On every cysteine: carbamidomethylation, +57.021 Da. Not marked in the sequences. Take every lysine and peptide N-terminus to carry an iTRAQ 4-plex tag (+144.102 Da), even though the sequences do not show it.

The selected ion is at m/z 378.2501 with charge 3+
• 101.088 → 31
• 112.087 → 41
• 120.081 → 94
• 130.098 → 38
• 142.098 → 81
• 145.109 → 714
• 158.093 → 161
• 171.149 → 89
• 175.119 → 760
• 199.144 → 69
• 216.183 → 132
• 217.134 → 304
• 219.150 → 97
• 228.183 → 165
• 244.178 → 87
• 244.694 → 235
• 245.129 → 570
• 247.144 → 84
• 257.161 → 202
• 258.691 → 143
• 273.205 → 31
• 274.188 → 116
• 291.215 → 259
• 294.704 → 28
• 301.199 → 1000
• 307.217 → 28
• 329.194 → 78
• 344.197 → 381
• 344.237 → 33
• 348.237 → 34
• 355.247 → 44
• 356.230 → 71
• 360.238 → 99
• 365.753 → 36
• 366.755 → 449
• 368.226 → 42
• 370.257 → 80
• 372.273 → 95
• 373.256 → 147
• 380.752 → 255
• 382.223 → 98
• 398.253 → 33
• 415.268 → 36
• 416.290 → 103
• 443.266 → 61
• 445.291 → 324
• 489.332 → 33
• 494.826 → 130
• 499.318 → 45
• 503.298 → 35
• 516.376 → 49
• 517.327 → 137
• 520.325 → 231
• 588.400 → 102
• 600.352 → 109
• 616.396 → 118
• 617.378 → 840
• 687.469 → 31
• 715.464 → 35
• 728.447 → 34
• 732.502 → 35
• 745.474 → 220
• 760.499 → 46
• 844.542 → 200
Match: VKPFVVR
Estimated confidence: 90%
Theoretical neutral mass: 1131.7372 Da; Mass error: -7.7 ppm; Bonds covered: 6 of 6; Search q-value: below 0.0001; From protein: Hypoxia up-regulated protein 1 (Hyou1, Q9JKR6); Residues whose order the peaks leave open: none
Assigned peaks:
• 101.088 → 31 = none
• 112.087 → 41 = immonium R-NH3
• 120.081 → 94 = immonium F
• 130.098 → 38 = none
• 142.098 → 81 = none
• 145.109 → 714 = cleaved tag
• 158.093 → 161 = y1-NH3
• 171.149 → 89 = none
• 175.119 → 760 = y1
• 199.144 → 69 = none
• 216.183 → 132 = a1
• 217.134 → 304 = none
• 219.150 → 97 = none
• 228.183 → 165 = none
• 244.178 → 87 = b1
• 244.694 → 235 = none
• 245.129 → 570 = none
• 247.144 → 84 = none
• 257.161 → 202 = y2-NH3
• 258.691 → 143 = b2 2+
• 273.205 → 31 = none
• 274.188 → 116 = y2
• 291.215 → 259 = none
• 294.704 → 28 = none
• 301.199 → 1000 = none
• 307.217 → 28 = b3 2+
• 329.194 → 78 = none
• 344.197 → 381 = int PFV
• 344.237 → 33 = none
• 348.237 → 34 = none
• 355.247 → 44 = y3-H2O
• 356.230 → 71 = y3-NH3
• 360.238 → 99 = none
• 365.753 → 36 = none
• 366.755 → 449 = none
• 368.226 → 42 = none
• 370.257 → 80 = none
• 372.273 → 95 = none
• 373.256 → 147 = y3
• 380.752 → 255 = b4 2+
• 382.223 → 98 = none
• 398.253 → 33 = none
• 415.268 → 36 = none
• 416.290 → 103 = none
• 443.266 → 61 = int PFVV
• 445.291 → 324 = y6 2+
• 489.332 → 33 = none
• 494.826 → 130 = none
• 499.318 → 45 = none
• 503.298 → 35 = y4-NH3
• 516.376 → 49 = b2
• 517.327 → 137 = int KPF
• 520.325 → 231 = y4
• 588.400 → 102 = none
• 600.352 → 109 = y5-NH3
• 616.396 → 118 = int KPFV
• 617.378 → 840 = y5
• 687.469 → 31 = none
• 715.464 → 35 = none
• 728.447 → 34 = none
• 732.502 → 35 = a4
• 745.474 → 220 = none
• 760.499 → 46 = b4
• 844.542 → 200 = none

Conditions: Sample source (organism): Mus musculus. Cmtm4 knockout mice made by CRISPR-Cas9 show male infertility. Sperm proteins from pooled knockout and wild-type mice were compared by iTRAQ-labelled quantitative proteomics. Conditions of this sample: material: sperm; itraq mix: Cmtm4 knockout and wild type. Digestion was done with trypsin. Instrument: Q Exactive.